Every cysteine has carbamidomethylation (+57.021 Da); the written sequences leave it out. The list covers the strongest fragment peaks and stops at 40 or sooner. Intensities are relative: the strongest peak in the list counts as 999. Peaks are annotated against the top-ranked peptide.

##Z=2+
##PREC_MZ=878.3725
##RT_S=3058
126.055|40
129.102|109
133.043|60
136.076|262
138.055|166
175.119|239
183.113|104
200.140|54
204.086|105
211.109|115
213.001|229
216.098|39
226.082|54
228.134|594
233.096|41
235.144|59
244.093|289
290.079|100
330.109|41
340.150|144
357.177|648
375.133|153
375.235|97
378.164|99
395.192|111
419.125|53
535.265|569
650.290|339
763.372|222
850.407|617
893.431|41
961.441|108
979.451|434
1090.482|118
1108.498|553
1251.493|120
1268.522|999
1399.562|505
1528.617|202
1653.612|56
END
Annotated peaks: 175.119 -> y1 | 375.235 -> y3 | 535.265 -> y4 | 650.290 -> y5 | 763.372 -> y6 | 850.407 -> y7 | 979.451 -> y8 | 1108.498 -> y9 | 1268.522 -> y10 | 1399.562 -> y11 | 1528.617 -> y12 | 228.134 -> b2 | 357.177 -> b3 | 961.441 -> y8-H2O | 1090.482 -> y9-H2O | 1251.493 -> y10-NH3 | 211.109 -> b2-NH3 | 340.150 -> b3-NH3 | 200.140 -> a2 | 216.098 -> int NE-CO | 226.082 -> int NE-H2O | 244.093 -> int NE | 290.079 -> int CE | 375.133 -> int NEM | 419.125 -> int CEE | 133.043 -> immonium C(cam)
Peptide matches:
  INEMCEESLDCSIR	99%
Modified residues: only the fixed ones | Mass error: +1.8 ppm | Cleavages seen: 11 of 13 | Species: Dreissena polymorpha | Order taken from the database: I1-N2, S12-I13

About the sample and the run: Sample: Dreissena polymorpha. Proteins were digested with trypsin. Recorded on Q Exactive HF.